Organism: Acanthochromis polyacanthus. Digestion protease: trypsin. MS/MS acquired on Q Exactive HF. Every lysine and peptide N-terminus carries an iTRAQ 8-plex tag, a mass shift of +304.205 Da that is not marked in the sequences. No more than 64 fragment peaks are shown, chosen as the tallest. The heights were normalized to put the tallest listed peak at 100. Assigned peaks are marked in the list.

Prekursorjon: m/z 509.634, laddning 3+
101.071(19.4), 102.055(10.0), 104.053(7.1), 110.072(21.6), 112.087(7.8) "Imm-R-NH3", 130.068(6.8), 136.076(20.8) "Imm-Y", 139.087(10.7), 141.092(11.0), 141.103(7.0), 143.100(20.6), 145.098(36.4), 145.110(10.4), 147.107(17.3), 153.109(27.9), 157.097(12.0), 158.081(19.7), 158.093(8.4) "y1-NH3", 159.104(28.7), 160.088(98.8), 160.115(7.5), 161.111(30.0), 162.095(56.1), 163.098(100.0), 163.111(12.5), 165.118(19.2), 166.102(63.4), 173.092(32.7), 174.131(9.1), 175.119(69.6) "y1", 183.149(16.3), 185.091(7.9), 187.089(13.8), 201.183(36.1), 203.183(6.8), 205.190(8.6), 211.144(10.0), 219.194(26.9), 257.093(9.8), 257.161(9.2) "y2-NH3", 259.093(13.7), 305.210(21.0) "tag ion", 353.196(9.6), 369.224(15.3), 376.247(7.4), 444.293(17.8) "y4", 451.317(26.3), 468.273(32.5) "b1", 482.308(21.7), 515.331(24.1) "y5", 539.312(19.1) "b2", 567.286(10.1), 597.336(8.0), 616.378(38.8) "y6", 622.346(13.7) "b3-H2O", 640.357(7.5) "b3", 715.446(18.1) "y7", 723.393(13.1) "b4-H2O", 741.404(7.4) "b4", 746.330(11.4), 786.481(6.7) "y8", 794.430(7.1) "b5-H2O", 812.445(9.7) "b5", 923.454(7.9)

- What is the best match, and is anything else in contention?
  YATTAVTAAVVR
Estimated confidence: 99%
Other possibilities: none